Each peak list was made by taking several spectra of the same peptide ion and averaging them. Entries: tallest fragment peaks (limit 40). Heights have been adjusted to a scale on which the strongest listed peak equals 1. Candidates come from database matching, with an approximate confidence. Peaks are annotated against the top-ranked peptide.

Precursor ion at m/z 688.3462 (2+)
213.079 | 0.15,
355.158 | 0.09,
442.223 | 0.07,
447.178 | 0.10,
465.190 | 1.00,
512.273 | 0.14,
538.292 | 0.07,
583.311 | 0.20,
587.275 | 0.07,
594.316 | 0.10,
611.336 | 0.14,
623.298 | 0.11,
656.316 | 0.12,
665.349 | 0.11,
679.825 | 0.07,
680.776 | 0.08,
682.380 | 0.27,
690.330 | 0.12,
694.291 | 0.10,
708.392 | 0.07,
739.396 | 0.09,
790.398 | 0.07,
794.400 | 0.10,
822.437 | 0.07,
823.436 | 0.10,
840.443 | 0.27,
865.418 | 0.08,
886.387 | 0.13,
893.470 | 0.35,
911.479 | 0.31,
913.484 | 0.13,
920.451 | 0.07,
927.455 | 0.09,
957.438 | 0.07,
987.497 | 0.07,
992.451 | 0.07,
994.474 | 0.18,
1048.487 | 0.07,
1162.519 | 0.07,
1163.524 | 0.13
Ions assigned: y4 (465.190), y7 +GTA (694.291), y10 +QAV (992.451), b6 (512.273), b7 +A (583.311), b8 +V (682.380), b9 +G (739.396), b10 +T (840.443), b11 +A (911.479), y4-H2O (447.178), b8-NH3 (665.349), b10-H2O (822.437), b11-H2O (893.470), precursor-NH3 2+ (679.825), internal APDA (355.158)
Top candidate: AIGAAQAVGTAPDAY
Confidence: very strong, 99%
Molecular formula: C60H94N16O21; Matched intensity: 57%; Backbone bonds with an ion: 7 of 14; Order not fixed by the main ion series: A1-A5, P12-Y15

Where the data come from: Species sampled: Zea mays. Fragmentation was carried out by CID.